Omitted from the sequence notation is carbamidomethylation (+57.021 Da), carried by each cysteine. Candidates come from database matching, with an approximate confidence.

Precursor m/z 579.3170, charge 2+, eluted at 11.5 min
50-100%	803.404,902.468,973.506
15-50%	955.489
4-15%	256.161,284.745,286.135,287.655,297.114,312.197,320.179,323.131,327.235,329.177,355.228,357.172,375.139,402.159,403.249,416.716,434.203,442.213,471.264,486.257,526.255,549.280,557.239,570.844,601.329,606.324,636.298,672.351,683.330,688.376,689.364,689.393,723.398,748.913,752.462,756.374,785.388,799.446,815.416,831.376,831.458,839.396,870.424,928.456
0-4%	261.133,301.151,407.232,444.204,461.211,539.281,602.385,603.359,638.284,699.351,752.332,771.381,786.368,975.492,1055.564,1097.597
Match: AIAVDSQAVQR
Probability: 50%
Close rivals: ALAVDSQAVQR, 50%
Fragment annotation for the leading candidate:
* 256.161 = b3
* 355.228 = b4
* 402.159 = internal-DSQA
* 539.281 = b6-H2O
* 688.376 = y6
* 756.374 = b8
* 785.388 = y7-H2O
* 786.368 = y7-NH3
* 803.404 = y7
* 902.468 = y8
* 955.489 = y9-H2O
* 973.506 = y9

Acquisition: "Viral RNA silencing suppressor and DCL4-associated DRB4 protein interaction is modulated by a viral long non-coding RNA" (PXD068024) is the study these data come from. organism=Nicotiana benthamiana. Conditions of this sample: material: leaf; treatment: TurboID-EYFP-p14 (bait); extract: streptavidin enrichment of biotinylated proteins; dose: 200 µM biotin; time: 40 h post-infiltration plus 6 h biotin; method: timsTOF Pro 2, DDA. Digestion was done with trypsin.